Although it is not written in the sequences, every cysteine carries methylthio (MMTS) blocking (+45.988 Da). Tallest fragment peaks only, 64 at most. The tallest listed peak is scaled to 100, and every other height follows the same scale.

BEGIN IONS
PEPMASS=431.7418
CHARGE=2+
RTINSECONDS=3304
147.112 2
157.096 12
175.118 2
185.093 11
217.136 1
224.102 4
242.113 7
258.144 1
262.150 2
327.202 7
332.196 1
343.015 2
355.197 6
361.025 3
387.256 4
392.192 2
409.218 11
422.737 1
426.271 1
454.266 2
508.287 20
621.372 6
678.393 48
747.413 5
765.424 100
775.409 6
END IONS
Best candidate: PSGLVFSR (high, 99%)
Modifications: none
Molecular formula: C39H63N11O11
Calculated mass: 861.4709 Da
Matched intensity: 93%
Cleavages seen: 7 of 7
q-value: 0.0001
Neutral mass: 861.469 Da
Fragment assignments:
| m/z | ion |
|---|---|
| 175.12 | y1 |
| 262.15 | y2 |
| 409.22 | y3 |
| 508.29 | y4 |
| 621.37 | y5 |
| 678.39 | y6 |
| 765.42 | y7 |
| 185.09 | b2 |
| 242.11 | b3 |
| 355.20 | b4 |
| 454.27 | b5 |
| 392.19 | y3-NH3 |
| 747.41 | y7-H2O |
| 224.10 | b3-H2O |
| 157.10 | a2 |
| 327.20 | a4 |
| 426.27 | a5 |
| 422.74 | precursor-H2O++ |
| 258.14 | int(SGL) |

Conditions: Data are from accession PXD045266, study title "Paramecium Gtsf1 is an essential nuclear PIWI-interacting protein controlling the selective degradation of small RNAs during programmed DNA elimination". The sample was taken from Paramecium triaurelia. The study asks how germline-specific scnRNAs are selected during programmed DNA elimination in Paramecium and identifies Gtsf1 as a Ptiwi09 partner. For the proteomics, 3xFLAG-Ptiwi09-expressing cells and non-transformed control cells near the onset of autogamy were used for anti-FLAG immunoprecipitation. Co-purified proteins were compared by label-free MS: four Ptiwi09 IP replicates against two control IP replicates. Proteolysis: trypsin. The measurements were made on LTQ Orbitrap Elite.